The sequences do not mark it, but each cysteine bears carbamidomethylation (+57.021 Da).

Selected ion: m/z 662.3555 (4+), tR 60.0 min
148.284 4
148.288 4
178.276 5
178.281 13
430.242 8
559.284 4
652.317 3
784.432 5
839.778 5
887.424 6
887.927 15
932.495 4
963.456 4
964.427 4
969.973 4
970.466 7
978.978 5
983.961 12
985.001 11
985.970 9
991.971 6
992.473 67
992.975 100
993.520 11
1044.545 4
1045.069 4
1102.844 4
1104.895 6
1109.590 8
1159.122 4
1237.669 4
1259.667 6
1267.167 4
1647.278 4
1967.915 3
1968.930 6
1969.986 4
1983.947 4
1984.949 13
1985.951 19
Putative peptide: VLPGQIM(ox)LQSHASQRPSKPEVAEK
Estimated probability: 0.90
Modified residues: oxidation on M7; Molecular formula: C114H192N34O36S; Calculated mass: 2645.3959 Da; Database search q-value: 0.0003; From protein: BTB/POZ domain-containing protein 8 (Btbd8, D3YUB6); Location: 925-948; Neutral mass: 2645.393 Da; Stretches of unproven order: V1-H11, A12-S17, K18-P19, A22-E23
Matched peaks: [(1109.590, "c20++"), (430.242, "z4+"), (839.778, "c23+++"), (784.432, "z7+"), (1045.069, "c19++"), (1159.122, "c21++"), (1237.669, "c11+"), (559.284, "z5+"), (932.495, "c17++")]

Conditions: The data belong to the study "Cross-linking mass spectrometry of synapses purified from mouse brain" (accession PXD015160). In terms of species, the sample is from Mus musculus. Sample conditions: material: hippocampal synaptosomes; treatment: DSSO cross-linking. Peptides were produced with trypsin as the protease. Recorded with ETD fragmentation (instrument: LTQ Orbitrap).